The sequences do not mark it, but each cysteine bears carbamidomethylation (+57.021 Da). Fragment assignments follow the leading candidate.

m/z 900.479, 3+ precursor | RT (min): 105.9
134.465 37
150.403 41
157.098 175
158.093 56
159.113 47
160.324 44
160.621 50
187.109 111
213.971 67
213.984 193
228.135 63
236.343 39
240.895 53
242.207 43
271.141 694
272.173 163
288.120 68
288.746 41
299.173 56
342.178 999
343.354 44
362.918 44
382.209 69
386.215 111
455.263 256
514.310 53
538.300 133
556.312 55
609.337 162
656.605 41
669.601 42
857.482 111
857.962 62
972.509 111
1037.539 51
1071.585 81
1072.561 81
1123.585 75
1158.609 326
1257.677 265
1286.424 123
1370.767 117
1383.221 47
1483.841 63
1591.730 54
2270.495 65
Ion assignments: [(342.18, "b3"), (271.14, "b2"), (1158.61, "y10"), (1257.68, "y11"), (455.26, "b4"), (157.10, "b1"), (272.17, "y2"), (609.34, "b6-H2O"), (538.30, "b5-H2O"), (1370.77, "y12"), (972.51, "y8"), (857.48, "y7"), (386.22, "y3"), (187.11, "VS internal"), (1072.56, "y20²⁺"), (1071.59, "y9"), (288.12, "ASE internal"), (1483.84, "y13"), (857.96, "y15²⁺"), (158.09, "y1-NH3"), (299.17, "NAL internal"), (556.31, "b5"), (514.31, "y4"), (159.11, "VS-CO internal")]
Matches:
1. (+43.01)-INALTAASEAACLIVSVDETIKNPR (90%)
Modified residues: carbamylation on the N-terminus
Molecular formula: C114H195N33O40S
Intensity explained: 77%
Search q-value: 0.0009
Source protein: T-complex protein 1 subunit eta (CCT7, Q99832)
Position in protein: 500-524
Protein's organism: Homo sapiens
Observed mass: 2698.415 Da
Stretches of unproven order: A6-A10, A11-C12, E19-I21, P24-R25

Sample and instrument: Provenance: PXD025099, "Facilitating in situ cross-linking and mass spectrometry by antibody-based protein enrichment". The biological material was derived from Homo sapiens. Sample conditions: treatment: no cross-linker; extract: anti-CCT antibody immunoprecipitation. The digesting enzyme was trypsin. How were the spectra acquired? On Q Exactive HF, using HCD.